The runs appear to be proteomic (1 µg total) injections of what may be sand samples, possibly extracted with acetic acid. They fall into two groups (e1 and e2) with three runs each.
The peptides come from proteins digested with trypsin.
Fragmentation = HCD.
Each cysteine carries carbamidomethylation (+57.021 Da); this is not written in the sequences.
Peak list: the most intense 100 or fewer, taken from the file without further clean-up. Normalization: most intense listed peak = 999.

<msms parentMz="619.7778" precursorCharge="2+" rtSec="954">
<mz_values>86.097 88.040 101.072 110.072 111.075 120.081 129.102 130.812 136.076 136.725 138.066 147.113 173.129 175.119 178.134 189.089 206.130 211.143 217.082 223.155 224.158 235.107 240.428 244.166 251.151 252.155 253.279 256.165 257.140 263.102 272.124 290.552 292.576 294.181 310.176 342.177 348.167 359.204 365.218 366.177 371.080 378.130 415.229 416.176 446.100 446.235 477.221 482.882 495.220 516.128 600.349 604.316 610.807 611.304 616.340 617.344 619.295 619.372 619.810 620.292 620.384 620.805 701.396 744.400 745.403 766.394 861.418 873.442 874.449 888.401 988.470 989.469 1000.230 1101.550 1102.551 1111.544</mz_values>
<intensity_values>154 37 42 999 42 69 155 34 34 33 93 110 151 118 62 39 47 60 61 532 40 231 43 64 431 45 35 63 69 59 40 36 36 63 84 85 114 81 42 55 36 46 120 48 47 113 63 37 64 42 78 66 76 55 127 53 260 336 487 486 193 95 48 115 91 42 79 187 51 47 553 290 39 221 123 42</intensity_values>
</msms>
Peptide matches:
* DFDCTGKPNGK, probability 90%
Modifications: only the fixed ones | Molecular formula: C51H79N15O19S | Calculated monoisotopic mass: 1237.5397 Da | Share of listed intensity explained: 11% | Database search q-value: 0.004
Labelled peaks:
| m/z | ion |
|---|---|
| 147.113 | y_1 |
| 415.229 | y_4 |
| 600.349 | y_6 |
| 701.396 | y_7 |
| 861.418 | y_8 |
| 263.102 | b_2 |
| 378.130 | b_3 |
| 129.102 | y_1-H2O |
| 88.040 | a_1 |
| 235.107 | a_2 |
| 120.081 | immonium F |